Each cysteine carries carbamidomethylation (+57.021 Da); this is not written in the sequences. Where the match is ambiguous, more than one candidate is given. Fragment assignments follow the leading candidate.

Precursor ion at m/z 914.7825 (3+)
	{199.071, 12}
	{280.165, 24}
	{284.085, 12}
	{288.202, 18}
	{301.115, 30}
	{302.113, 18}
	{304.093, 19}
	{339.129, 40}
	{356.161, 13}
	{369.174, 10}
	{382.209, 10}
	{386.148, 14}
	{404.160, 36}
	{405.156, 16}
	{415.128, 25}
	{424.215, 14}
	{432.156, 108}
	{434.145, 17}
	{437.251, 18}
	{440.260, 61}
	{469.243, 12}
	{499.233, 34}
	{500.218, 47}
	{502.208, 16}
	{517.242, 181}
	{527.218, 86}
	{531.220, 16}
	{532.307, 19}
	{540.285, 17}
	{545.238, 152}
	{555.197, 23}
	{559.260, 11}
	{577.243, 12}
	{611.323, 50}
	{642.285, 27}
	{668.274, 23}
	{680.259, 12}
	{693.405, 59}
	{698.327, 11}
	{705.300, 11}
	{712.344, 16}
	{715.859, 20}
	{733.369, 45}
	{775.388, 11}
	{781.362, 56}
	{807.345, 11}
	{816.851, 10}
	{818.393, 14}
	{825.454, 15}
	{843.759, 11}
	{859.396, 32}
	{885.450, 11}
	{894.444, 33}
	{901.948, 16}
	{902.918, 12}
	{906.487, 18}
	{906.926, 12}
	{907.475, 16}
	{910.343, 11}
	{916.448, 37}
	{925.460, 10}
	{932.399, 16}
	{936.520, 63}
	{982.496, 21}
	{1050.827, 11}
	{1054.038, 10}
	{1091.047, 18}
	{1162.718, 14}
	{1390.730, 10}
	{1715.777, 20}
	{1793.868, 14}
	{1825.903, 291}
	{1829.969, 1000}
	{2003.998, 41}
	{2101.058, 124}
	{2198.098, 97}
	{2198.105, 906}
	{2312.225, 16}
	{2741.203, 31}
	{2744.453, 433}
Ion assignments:
| m/z | ion |
|---|---|
| 288.202 | y2 |
| 540.285 | y4 |
| 611.323 | y5 |
| 825.454 | y7 |
| 925.460 | y17(2+) |
| 2003.998 | y19 |
| 2101.058 | y20 |
| 2198.105 | y21 |
| 301.115 | b3 |
| 432.156 | b4 |
| 545.238 | b5 |
| 642.285 | b6 |
| 916.448 | y17-H2O(2+) |
| 1091.047 | y21-NH3(2+) |
| 284.085 | b3-NH3 |
| 415.128 | b4-NH3 |
| 527.218 | b5-H2O |
| 818.393 | b8-H2O |
| 404.160 | a4 |
| 517.242 | a5 |
| 304.093 | int GDM |
Interpretation: QGDMIPPPGASTFTSETSLTLAHDLR
Probability: 90%
Modified residues: none
Error: -2.7 ppm
Explained intensity: 39%
Cleavages seen: 10 of 25
From protein: Riboflavin biosynthesis protein RibD (CCNA_00929, A0A0H3C5Y7)
Position in protein: 180-205
Protein's organism: Caulobacter vibrioides

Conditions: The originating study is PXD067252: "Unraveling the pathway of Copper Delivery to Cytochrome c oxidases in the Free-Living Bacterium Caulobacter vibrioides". Source organism: Caulobacter vibrioides NA1000. Recorded for this sample: strain: NA1000; material: whole cells. Protease: trypsin. Analysis was carried out on timsTOF Pro.